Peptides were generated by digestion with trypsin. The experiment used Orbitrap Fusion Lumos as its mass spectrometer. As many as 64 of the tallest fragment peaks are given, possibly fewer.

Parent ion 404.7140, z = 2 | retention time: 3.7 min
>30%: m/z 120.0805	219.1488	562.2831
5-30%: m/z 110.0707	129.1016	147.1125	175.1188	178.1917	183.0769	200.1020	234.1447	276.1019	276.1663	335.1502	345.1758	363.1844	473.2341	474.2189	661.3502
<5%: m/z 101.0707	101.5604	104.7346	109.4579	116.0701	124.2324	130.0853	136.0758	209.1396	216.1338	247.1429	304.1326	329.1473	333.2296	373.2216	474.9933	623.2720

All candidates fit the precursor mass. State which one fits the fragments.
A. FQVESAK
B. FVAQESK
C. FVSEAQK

Select B (FVAQESK). A count of matched b and y ions gives 2 for A, 6 for B and 4 for C.

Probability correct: 0.98
What each peak is:
101.0707  Q immonium
120.0805  F immonium
129.1016  y1-H2O
130.0853  y1-NH3
147.1125  y1
200.1020  internal AQ
216.1338  y2-H2O
219.1488  a2
234.1447  y2
247.1429  b2
329.1473  internal AQE
345.1758  y3-H2O
363.1844  y3
473.2341  y4-H2O
474.2189  y4-NH3
562.2831  y5
661.3502  y6